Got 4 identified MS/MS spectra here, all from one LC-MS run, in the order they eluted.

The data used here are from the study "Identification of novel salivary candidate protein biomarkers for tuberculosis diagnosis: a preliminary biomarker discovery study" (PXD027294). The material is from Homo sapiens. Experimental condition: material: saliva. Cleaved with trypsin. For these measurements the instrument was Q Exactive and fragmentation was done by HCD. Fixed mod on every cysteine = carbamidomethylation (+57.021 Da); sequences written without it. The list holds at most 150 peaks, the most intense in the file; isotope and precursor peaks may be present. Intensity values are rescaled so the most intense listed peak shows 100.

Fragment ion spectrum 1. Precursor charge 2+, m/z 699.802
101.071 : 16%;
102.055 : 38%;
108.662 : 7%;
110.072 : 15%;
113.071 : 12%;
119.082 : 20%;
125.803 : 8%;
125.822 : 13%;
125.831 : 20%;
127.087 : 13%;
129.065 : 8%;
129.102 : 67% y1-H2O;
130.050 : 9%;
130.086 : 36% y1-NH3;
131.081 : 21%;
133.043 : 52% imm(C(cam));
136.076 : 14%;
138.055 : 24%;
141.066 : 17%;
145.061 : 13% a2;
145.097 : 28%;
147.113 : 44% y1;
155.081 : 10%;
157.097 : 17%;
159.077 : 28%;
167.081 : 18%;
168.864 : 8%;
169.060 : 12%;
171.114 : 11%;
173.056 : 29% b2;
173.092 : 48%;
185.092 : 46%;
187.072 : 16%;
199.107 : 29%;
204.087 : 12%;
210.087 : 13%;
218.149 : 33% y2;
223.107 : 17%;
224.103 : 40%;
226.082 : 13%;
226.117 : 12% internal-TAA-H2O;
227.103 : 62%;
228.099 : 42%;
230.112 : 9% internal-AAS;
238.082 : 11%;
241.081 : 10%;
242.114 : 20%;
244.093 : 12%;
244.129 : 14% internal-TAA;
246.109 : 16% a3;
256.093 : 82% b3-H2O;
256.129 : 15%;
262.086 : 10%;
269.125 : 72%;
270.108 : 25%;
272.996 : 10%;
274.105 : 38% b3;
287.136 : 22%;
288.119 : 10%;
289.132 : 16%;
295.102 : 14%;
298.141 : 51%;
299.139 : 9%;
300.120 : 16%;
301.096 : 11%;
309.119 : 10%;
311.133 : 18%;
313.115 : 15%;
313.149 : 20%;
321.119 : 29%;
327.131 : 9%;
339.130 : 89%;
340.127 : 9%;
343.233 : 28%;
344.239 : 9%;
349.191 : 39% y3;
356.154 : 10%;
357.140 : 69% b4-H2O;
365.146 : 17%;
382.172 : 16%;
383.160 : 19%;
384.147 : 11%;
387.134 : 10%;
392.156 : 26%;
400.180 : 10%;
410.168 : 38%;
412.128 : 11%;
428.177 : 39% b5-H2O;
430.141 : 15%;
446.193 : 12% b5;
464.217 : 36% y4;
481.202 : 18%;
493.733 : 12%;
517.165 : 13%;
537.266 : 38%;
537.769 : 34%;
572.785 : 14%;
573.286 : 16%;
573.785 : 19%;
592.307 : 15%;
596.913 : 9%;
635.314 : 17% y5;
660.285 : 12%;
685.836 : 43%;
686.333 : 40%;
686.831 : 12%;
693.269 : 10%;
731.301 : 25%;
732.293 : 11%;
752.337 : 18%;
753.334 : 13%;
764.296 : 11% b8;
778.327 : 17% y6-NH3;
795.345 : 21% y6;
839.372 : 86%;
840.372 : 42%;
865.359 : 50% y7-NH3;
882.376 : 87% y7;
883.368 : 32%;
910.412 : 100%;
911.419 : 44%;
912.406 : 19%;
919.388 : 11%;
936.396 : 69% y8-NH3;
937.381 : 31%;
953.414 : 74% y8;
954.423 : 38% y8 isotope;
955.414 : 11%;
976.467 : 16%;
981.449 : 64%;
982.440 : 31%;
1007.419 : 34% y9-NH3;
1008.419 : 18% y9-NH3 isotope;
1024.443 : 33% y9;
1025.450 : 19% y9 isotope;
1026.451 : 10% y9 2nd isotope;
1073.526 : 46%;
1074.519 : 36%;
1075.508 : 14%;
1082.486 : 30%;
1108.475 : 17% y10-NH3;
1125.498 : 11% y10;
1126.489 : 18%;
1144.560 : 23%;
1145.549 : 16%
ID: DGTTAASCK(+43.01)DMAK
Posterior probability: 0.90

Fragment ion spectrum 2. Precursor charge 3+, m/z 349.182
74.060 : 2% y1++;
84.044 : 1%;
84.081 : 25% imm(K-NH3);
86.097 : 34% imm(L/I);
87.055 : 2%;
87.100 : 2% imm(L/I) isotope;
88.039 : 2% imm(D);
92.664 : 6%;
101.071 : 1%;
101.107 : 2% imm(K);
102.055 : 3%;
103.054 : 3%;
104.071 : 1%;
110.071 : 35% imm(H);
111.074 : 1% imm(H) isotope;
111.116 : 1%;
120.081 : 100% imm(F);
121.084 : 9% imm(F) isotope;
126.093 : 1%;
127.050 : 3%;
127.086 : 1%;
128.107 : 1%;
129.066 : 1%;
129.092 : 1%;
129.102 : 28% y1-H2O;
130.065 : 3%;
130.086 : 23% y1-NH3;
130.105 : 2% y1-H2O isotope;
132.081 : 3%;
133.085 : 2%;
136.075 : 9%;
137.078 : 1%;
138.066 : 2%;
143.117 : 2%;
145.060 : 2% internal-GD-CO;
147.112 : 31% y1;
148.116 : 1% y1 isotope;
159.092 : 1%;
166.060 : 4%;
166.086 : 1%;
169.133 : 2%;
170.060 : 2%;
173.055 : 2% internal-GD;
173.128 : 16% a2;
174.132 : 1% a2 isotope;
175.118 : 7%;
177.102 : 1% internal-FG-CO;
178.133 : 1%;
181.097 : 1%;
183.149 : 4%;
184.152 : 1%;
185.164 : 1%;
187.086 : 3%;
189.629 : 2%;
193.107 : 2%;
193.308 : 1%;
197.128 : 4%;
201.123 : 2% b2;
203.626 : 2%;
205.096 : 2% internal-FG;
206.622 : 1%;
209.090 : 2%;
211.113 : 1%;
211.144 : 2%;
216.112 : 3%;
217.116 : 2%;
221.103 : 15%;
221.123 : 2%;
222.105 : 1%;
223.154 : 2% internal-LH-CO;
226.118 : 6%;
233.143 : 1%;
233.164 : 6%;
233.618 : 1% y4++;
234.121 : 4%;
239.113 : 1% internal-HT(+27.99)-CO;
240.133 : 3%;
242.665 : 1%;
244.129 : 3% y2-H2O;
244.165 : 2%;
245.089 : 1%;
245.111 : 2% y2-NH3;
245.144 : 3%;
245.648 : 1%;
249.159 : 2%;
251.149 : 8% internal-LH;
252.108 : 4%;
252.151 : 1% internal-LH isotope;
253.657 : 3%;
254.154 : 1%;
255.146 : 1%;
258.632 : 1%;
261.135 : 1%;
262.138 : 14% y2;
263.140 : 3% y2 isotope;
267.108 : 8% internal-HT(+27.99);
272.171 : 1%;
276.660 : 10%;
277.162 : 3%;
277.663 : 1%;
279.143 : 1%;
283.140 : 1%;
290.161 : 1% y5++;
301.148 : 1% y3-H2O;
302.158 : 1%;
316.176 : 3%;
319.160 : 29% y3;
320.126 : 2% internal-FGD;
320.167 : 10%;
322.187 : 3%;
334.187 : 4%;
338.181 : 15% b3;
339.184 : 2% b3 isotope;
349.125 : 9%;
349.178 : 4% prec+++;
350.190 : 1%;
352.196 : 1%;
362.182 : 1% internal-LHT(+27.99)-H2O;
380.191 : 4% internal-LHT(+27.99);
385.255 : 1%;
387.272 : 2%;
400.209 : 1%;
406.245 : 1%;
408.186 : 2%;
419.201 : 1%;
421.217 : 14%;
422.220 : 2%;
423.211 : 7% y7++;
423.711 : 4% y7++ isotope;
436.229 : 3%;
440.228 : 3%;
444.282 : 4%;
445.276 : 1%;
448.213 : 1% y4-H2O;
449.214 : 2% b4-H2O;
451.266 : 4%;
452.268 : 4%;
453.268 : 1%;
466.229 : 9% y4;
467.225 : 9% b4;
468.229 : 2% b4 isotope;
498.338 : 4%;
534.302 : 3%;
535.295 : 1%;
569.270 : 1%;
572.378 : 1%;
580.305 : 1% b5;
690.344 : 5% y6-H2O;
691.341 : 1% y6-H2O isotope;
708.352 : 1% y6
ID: SLHT(+27.99)LFGDK
Posterior probability: 0.90

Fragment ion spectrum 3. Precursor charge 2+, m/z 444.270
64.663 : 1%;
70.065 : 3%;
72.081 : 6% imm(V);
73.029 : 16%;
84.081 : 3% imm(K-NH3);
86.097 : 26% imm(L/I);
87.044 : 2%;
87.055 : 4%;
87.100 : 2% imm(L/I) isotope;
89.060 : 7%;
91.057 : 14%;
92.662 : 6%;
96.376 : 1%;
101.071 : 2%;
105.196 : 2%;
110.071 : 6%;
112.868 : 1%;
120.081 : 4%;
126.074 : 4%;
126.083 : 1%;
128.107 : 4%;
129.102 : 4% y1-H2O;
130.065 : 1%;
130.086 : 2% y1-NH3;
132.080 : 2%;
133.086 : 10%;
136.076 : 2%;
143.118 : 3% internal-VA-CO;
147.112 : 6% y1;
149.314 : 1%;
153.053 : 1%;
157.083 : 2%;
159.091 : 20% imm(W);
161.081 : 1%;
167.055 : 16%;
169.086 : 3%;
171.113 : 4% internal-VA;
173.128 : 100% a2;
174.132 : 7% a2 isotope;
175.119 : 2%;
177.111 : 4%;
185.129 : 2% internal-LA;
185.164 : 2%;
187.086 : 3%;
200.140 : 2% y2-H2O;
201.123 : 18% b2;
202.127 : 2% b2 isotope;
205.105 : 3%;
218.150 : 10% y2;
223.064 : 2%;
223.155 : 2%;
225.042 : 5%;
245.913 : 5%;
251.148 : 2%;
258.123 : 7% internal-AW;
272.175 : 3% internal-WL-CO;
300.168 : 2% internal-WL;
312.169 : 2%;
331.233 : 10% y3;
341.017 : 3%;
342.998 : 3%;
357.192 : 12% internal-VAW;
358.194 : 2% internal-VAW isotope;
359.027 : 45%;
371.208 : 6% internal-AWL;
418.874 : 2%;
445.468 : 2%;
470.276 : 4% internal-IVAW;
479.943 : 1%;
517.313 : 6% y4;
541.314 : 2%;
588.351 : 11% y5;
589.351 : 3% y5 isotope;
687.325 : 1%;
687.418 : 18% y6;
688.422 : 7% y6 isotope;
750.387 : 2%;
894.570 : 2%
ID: SIVAWLAK
Posterior probability: 0.99

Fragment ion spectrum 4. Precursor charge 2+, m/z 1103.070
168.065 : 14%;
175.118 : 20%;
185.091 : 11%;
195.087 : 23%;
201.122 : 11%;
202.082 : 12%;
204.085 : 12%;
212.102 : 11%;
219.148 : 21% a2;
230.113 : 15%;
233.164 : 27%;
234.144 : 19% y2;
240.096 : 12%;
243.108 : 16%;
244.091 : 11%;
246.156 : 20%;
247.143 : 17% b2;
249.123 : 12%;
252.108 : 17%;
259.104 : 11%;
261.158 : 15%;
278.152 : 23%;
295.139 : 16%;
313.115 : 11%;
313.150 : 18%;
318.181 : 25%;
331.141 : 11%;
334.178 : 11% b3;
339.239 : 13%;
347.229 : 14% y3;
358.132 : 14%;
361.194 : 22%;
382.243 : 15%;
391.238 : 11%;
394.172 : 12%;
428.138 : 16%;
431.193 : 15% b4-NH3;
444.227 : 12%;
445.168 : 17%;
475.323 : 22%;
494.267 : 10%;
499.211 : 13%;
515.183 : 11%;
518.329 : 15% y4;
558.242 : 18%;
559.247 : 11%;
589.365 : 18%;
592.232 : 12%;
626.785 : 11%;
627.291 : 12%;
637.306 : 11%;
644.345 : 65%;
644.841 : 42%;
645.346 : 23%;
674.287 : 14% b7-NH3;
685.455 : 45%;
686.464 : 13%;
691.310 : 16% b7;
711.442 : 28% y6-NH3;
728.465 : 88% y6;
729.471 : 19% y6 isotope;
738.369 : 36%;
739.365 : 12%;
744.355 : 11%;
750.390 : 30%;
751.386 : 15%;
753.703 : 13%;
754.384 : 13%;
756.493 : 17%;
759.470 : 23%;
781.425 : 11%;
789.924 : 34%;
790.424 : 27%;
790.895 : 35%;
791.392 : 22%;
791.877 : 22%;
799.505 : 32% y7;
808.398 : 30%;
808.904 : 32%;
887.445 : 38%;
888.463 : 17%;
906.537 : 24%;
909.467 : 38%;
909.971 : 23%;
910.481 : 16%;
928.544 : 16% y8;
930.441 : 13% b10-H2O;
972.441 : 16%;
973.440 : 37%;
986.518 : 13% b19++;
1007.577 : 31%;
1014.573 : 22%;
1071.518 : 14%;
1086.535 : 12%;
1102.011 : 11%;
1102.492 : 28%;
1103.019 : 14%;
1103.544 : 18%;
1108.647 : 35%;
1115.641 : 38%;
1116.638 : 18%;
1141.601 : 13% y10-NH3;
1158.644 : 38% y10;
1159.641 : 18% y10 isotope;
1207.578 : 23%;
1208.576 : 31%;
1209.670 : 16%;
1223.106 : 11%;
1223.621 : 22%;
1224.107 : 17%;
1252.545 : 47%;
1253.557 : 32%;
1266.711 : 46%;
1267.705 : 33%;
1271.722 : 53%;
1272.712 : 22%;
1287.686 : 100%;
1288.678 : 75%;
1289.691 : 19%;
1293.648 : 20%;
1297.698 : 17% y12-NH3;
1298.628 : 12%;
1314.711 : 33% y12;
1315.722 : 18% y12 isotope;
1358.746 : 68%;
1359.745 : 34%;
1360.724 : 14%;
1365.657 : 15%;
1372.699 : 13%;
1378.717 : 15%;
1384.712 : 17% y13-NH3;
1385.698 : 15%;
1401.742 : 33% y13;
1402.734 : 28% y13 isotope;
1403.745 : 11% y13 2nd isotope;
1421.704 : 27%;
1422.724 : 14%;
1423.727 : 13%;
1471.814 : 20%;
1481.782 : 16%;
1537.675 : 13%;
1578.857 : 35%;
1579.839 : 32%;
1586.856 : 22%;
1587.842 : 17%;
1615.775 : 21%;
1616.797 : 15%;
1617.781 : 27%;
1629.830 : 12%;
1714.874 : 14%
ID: VFSNGADLSGVTEEAPLK(+43.01)LSK
Posterior probability: 0.85